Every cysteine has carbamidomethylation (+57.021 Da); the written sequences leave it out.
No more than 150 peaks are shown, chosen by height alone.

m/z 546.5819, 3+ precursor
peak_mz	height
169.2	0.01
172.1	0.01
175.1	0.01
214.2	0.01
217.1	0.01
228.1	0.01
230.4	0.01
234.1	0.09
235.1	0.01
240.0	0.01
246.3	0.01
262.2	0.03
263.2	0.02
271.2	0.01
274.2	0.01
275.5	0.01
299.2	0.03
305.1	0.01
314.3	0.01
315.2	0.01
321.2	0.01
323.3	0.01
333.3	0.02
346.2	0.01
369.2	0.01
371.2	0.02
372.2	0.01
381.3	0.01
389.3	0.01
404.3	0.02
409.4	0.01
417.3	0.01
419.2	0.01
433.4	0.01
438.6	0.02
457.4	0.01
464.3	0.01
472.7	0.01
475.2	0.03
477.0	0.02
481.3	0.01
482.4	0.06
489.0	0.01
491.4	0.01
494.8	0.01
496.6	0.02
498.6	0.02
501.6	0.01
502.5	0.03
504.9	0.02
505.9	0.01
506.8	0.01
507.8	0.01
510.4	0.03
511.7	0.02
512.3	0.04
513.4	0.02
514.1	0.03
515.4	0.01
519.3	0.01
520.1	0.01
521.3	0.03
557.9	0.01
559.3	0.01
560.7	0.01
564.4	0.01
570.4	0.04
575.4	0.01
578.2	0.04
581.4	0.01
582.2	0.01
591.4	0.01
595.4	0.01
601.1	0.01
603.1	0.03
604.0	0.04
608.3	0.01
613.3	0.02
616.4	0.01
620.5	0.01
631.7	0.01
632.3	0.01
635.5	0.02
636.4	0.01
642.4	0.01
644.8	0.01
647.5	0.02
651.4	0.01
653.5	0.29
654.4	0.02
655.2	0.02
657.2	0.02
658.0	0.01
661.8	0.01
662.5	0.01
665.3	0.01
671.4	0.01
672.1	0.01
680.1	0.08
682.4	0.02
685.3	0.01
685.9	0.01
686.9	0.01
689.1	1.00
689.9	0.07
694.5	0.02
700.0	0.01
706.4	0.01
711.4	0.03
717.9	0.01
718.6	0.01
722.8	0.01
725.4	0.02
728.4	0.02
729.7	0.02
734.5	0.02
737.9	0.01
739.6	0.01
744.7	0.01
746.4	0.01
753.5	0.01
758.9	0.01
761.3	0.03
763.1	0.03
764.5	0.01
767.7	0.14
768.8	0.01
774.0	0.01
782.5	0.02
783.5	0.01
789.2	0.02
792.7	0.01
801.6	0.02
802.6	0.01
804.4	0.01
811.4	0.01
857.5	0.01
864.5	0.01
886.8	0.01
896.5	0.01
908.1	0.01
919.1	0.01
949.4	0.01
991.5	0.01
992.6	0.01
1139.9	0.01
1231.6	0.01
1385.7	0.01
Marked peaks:
* 234.1 = y2
* 482.4 = y4
* 728.4 = y6
* 438.6 = y7²⁺
* 502.5 = y8²⁺
* 603.1 = y10²⁺
* 653.5 = y11²⁺
* 689.1 = y12²⁺
* 262.2 = b2
* 521.3 = b5
* 711.4 = y6-NH3
* 680.1 = y12-H2O²⁺
Putative peptide: NFATSNKM(+15.99)DMTFSK, fairly confident, 95%
Mods: oxidation on M8
Molecular formula: C69H108N18O24S2
Precursor mass error: +0.8 ppm
Bond coverage: 9 of 13
Protein match: Apolipoprotein B-100 (APOB, P04114)
Organism: Homo sapiens
Neutral mass: 1636.724 Da
Order not shown by the fragments: N1-F2, D9-M10, T11-F12, S13-K14

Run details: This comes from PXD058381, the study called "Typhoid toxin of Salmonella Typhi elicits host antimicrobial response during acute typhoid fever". Taxon: Homo sapiens. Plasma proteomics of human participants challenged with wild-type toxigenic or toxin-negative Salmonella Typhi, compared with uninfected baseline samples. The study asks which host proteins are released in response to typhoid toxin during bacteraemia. Experimental condition: material: blood plasma, immunodepleted of 14 abundant proteins. Digestion enzyme: trypsin. Run on LTQ Orbitrap Elite, fragmented with CID. The fragment scans are low resolution (about ±0.5 m/z).